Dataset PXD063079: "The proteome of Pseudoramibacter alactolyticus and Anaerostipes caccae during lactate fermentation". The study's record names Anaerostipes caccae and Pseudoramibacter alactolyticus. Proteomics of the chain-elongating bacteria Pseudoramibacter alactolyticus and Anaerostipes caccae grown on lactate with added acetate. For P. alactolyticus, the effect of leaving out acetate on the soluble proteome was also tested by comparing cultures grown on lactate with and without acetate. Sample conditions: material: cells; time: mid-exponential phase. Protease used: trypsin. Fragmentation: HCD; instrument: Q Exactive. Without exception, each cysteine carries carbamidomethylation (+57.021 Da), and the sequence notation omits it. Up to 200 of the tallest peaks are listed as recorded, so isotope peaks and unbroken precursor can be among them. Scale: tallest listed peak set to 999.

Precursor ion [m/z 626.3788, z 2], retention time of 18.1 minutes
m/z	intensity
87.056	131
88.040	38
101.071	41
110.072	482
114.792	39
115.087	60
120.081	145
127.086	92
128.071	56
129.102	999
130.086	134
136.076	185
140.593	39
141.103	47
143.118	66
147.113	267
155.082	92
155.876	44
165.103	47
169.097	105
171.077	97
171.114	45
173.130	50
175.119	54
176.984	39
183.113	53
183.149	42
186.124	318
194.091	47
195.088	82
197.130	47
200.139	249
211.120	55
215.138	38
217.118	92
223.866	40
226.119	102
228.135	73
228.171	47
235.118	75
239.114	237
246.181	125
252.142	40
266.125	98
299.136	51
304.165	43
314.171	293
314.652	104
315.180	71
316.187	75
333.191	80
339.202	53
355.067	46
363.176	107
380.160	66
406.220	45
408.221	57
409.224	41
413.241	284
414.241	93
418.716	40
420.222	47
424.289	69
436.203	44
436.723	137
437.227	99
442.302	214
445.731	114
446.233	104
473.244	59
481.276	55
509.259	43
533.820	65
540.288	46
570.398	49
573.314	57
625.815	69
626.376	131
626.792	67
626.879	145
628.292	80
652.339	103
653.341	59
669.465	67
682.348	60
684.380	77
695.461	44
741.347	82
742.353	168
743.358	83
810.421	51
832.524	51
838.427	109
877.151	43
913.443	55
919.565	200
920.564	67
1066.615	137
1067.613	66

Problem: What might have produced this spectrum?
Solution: {"GKFSYVKPVVK": "99%"}

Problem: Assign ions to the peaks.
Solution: 120.081 immonium F | 129.102 y1-H2O | 130.086 y1-NH3 | 136.076 immonium Y | 147.113 y1 | 169.097 b2-NH3 | 186.124 b2 | 228.171 y2-H2O | 246.181 y2 | 315.180 b3-H2O | 333.191 b3 | 420.222 b4 | 424.289 y4-H2O | 442.302 y4 | 533.820 y9++ | 570.398 y5 | 626.376 p++ | 626.879 p++ M+1 | 669.465 y6 | 682.348 b6 | 832.524 y7 | 919.565 y8 | 920.564 y8 M+1 | 1066.615 y9 | 1067.613 y9 M+1

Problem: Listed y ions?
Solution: y1, y2, y4, y5, y6, y7, y8 and y9.

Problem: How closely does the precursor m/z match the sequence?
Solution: Error in ppm: +3.5 (calculated m/z 626.3766).

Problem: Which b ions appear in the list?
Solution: b2, b3, b4 and b6.

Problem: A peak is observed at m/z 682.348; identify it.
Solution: The ion at m/z 682.348 is b6, corresponding to the first 6 residues (GKFSYV), charge 1+.